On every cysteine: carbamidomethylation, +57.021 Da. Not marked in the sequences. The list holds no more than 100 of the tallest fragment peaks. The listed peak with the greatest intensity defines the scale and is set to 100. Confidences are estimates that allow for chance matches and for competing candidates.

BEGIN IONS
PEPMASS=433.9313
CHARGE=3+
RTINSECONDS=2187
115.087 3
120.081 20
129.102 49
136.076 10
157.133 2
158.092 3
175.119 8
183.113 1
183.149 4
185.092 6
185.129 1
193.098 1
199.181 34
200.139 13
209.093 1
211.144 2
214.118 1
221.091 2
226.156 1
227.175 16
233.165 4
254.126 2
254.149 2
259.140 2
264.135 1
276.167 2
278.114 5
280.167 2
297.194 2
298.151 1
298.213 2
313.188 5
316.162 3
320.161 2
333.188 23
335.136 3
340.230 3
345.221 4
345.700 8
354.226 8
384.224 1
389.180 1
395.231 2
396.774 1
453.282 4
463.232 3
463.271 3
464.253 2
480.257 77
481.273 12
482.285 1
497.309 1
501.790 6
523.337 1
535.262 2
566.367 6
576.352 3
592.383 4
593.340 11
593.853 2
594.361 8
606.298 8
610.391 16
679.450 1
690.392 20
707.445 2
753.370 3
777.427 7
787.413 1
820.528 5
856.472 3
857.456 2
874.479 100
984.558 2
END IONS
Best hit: ILAKPSPIFGTR
Est. probability: 0.99
PTMs: none
Theoretical neutral mass: 1298.7711 Da
Bonds covered: 11 of 11
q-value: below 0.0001
Order taken from the database: none
Annotated peaks:
- F immonium, 120.081
- internal LA-CO, 157.133
- y1-NH3, 158.092
- y1, 175.119
- internal PI-CO, 183.149
- internal PS, 185.092
- internal LA, 185.129
- a2, 199.181
- internal AK, 200.139
- internal PI, 211.144
- internal KP, 226.156
- b2, 227.175
- y2-NH3, 259.140
- y2, 276.167
- internal AKP, 297.194
- b3, 298.213
- internal KPS, 313.188
- y3-NH3, 316.162
- y3, 333.188
- b7-H2O++, 345.221
- y6++, 345.700
- b7++, 354.226
- internal AKPS, 384.224
- internal PSPI, 395.231
- y4-NH3, 463.232
- y4, 480.257
- y9++, 501.790
- b6-H2O, 592.383
- y5, 593.340
- y11++, 593.853
- b6, 610.391
- a7, 679.450
- y6, 690.392
- b7, 707.445
- y7, 777.427
- b8, 820.528
- y8-H2O, 856.472
- y8-NH3, 857.456
- y8, 874.479
- y9-H2O, 984.558

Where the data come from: Origin (species): Sordaria macrospora. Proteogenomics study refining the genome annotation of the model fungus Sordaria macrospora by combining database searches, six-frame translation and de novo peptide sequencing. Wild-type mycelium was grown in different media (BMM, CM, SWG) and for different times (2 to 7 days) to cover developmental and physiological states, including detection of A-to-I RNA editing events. The sample: strain: R19027 (wild type); genotype: wild type; genome: PRJNA391581; material: mycelium; time: 7 days; medium: BMM liquid medium; method: trypsin digestion, pH 8. The peptides come from proteins digested with trypsin.